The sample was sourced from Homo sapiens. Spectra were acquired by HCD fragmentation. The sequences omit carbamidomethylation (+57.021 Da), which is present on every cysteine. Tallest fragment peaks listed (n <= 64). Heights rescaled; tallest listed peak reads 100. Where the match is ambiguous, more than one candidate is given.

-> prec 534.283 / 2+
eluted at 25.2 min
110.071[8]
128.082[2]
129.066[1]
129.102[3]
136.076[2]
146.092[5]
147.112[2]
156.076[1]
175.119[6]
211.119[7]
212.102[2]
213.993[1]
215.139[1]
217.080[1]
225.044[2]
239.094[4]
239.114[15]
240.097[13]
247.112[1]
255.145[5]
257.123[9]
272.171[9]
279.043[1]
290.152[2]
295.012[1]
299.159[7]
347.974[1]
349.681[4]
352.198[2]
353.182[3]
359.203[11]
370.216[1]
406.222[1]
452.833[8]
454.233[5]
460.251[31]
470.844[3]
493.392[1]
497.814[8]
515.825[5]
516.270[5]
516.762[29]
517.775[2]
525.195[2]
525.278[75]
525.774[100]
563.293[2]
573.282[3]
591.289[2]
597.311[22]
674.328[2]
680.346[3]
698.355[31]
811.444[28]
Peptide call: QQITHTSPR
Chance of being right: 0.99
Alternatives: none close
Calculated mass: 1066.5520 Da | Precursor neutral mass: 1066.551 Da | Order not shown by the fragments: none
Annotation:
imm. H 110.071
y1 175.119
internal IT 215.139
b2-H2O 239.114
b2-NH3 240.097
y2-NH3 255.145
b2 257.123
y2 272.171
y5-H2O++ 290.152
y5++ 299.159
y6++ 349.681
b3-H2O 352.198
b3-NH3 353.182
y3 359.203
y7++ 406.222
b4-NH3 454.233
y4 460.251
precursor-H2O++ 525.278
precursor-NH3++ 525.774
b5-NH3 591.289
y5 597.311
y6-H2O 680.346
y6 698.355
y7 811.444